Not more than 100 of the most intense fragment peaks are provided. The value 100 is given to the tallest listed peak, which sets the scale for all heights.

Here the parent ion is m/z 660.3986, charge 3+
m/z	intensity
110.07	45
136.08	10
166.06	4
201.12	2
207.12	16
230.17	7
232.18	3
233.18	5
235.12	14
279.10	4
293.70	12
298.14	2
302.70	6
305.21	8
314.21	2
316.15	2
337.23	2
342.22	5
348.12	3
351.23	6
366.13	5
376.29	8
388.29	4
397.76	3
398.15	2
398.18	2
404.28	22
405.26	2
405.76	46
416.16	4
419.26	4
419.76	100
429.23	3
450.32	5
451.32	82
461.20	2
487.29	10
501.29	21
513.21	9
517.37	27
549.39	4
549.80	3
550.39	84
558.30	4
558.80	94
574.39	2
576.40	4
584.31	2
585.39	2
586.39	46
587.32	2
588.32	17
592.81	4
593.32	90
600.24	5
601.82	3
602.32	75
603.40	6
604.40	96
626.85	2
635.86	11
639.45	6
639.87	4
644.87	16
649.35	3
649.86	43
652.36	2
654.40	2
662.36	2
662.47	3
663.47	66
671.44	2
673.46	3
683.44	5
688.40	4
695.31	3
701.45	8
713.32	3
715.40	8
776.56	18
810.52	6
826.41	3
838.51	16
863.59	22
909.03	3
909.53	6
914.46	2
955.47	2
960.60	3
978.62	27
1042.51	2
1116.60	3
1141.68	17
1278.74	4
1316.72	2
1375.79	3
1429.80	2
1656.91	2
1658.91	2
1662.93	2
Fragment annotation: 451.32 (y1); 550.39 (y2); 663.47 (y3); 776.56 (y4); 863.59 (y5); 978.62 (y6); 1141.68 (y7); 1278.74 (y8); 639.87 (y8^2+); 1375.79 (y9); 688.40 (y9^2+); 404.28 (b1); 517.37 (b2); 604.40 (b3); 701.45 (b4); 838.51 (b5); 419.76 (b5^2+); 501.29 (b6^2+); 1116.60 (b7); 558.80 (b7^2+); 602.32 (b8^2+); 1316.72 (b9); 1429.80 (b10); 715.40 (b10^2+); 960.60 (y6-18); 586.39 (b3-18); 683.44 (b4-18); 549.80 (b7-18^2+); 593.32 (b8-18^2+); 649.86 (b9-18^2+); 376.29 (a1); 576.40 (a3); 673.46 (a4); 810.52 (a5); 654.40 (precursor-18^3+); 201.12 (IS internal); 207.12 (PH-28 internal); 235.12 (PH internal); 279.10 (YD internal); 298.14 (DSL-18 internal); 314.21 (SLL internal); 316.15 (DSL internal); 348.12 (YDS-18 internal); 366.13 (YDS internal); 398.18 (PHY internal); 416.16 (HYD internal); 429.23 (DSLL internal); 513.21 (PHYD internal); 600.24 (PHYDS internal); 713.32 (PHYDSL internal); 110.07 (H immonium); 136.08 (Y immonium); 305.21 (cleaved tag)
Plausible peptides: {"[+304.2071]-VISPHYDSLLVK[+304.2071]": "99%"}
Mods: a TMTpro tag on the N-terminus and a TMTpro tag on K12
Molecular formula: C80[13C]14H153N17[15N]4O24
Calculated mass: 1978.1748 Da
Observed mass: 1978.174 Da
Peptide ends: one end was not made by the enzyme
Residues the ladder does not order: none

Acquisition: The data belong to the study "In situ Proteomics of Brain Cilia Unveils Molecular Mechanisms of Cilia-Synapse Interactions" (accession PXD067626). Organism: Mus musculus. Cleavage enzyme: trypsin. MS/MS fragmentation: HCD.